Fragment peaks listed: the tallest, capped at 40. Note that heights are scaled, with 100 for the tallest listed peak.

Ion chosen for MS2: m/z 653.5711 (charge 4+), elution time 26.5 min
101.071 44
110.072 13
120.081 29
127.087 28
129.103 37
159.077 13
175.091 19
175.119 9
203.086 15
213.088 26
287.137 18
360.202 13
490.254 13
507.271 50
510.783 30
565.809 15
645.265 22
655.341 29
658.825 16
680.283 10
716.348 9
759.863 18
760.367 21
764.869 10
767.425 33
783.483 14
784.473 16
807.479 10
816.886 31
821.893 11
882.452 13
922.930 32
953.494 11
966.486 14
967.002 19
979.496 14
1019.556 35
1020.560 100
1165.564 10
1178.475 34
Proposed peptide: AMNPEHPDLRGTAQNPDIFFQGR
Est. probability: 90%
PTMs: none | Mass error: +5.9 ppm | Explained intensity: 43% | Backbone bonds with an ion: 9 of 22 | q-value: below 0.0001 | Protein: Pyruvate:ferredoxin oxidoreductase (nifJ, A0A4P6HK05) | Order not shown by the fragments: A1-M2, N3-H6, P7-Q14, I18-F19, Q21-G22
Matched peaks: imm. Q at 101.071, imm. H at 110.072, imm. F at 120.081, a2 at 175.091, y1 at 175.119, b2 at 203.086, y3 at 360.202, y8^2 at 490.254, y4 at 507.271, b6 at 680.283, b14^2 at 759.863, b14^2+i at 760.367, y6 at 767.425, b15^2 at 816.886, y7 at 882.452, b17^2 at 922.930, y17^2 at 966.486, y8 at 979.496

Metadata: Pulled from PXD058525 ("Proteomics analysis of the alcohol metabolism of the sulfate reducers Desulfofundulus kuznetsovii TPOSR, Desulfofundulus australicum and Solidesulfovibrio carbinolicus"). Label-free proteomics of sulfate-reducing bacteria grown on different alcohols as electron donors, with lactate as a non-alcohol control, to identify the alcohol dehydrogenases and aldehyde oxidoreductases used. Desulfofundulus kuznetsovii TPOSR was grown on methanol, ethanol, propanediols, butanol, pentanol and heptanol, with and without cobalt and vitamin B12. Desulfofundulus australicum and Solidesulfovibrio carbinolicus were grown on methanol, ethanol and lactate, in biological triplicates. Conditions of this sample: material: cells; genotype: wild type; treatment: electron donor: ethanol; dose: 20 mM; medium: sulfate basal medium with cobalt and vitamin B12; time: mid-exponential phase. Proteins were cut into peptides with trypsin. Precursors were fragmented using HCD; instrument: Orbitrap Exploris 480.